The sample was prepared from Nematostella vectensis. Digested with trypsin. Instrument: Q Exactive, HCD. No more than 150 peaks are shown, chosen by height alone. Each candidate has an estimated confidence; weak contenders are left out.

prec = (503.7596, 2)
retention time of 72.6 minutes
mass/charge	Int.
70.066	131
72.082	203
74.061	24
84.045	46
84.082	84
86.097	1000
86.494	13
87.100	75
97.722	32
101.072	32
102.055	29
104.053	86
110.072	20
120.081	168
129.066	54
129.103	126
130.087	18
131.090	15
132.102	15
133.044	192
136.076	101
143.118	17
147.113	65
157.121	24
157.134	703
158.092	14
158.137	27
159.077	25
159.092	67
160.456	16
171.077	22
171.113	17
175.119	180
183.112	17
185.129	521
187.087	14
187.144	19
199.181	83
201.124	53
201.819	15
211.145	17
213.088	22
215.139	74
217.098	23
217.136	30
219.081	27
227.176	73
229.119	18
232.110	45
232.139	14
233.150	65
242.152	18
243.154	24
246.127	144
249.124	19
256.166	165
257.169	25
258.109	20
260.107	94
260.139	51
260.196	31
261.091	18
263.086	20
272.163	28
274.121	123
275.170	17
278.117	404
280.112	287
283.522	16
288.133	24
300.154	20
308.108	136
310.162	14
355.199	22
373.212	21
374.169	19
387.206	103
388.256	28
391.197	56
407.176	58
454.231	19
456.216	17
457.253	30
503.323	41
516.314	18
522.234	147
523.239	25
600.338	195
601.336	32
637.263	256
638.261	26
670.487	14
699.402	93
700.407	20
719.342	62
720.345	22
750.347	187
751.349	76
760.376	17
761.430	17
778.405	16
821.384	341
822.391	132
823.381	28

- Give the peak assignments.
  imm P (70.066) | imm V (72.082) | imm Q-NH3 (84.045) | imm K-NH3 (84.082) | imm L/I (86.097) | imm L/I iso1 (87.100) | imm Q (101.072) | imm F (120.081) | y1-H2O (129.103) | y1-NH3 (130.087) | a1 (133.044) | y1 (147.113) | y2 (275.170) | a2 (280.112) | b2 (308.108) | y3 (388.256) | b3 (407.176) | int(PDLQ) (454.231) | y5 (600.338) | y5 iso1 (601.336) | y6 (699.402) | y6 iso1 (700.407)

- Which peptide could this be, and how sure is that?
  C[Carbamidomethyl]FVPDLQK
ID confidence: 90%

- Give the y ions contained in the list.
  y1, y2, y3, y5 and y6.

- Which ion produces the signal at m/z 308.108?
  The signal at m/z 308.108 corresponds to b2, namely the first 2 residues (CF), charge 1+.